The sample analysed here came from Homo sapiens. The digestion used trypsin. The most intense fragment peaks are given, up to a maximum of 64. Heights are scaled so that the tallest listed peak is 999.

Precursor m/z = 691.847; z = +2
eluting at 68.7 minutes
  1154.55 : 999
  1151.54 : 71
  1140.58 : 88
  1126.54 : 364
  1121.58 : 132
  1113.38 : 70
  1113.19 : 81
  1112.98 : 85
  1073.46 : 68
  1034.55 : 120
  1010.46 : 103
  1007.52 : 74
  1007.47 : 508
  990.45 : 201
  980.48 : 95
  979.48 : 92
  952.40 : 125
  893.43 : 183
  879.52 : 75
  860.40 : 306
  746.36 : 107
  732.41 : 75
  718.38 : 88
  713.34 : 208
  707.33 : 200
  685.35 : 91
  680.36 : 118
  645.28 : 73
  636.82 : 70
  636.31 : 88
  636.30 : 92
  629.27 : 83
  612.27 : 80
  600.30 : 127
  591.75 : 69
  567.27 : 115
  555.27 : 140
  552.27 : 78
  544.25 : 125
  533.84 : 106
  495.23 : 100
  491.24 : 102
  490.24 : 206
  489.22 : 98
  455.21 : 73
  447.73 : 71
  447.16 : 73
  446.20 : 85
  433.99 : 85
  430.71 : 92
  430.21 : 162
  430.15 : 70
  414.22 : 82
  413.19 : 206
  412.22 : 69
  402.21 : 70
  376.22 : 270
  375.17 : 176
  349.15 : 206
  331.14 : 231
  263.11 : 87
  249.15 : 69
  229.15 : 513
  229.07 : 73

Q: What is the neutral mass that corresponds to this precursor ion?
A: M = (m/z − 1.00728) × 2 = 1381.679 Da.

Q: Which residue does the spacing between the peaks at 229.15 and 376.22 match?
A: For a gap of 147.07, the match is phenylalanine (F), with residue mass 147.07.

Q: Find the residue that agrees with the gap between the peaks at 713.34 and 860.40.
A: Spacing 147.06 -> phenylalanine (F), residue mass 147.07.

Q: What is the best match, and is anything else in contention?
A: FNSVAGHFFFPL
Match confidence: 0.99

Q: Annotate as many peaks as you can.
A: 1154.55: b10, 229.15: y2, 1007.47: b9, 1126.54: a10, 860.40: b8, 376.22: y3, 331.14: b3-H2O, 713.34: b7, 413.19: int. AGHF, 349.15: b3, 990.45: b9-NH3, 430.21: b4-H2O, 1121.58: y10, 1034.55: y9, 495.23: b9-H2O 2+, 489.22: int. GHFF, 980.48: a9 iso1, 979.48: a9, 430.71: b8 2+, 685.35: a7

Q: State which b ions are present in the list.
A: b3, b7, b8, b9 and b10.

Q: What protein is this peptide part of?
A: Telomere length regulation protein TEL2 homolog (TELO2, Q9Y4R8), residues 692 to 703.

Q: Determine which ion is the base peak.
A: m/z 1154.55 = b10; the first 10 residues (FNSVAGHFFF), charge 1+.

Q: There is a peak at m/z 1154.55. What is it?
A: m/z 1154.55 is due to b10, that is, the first 10 residues (FNSVAGHFFF), charge 1+.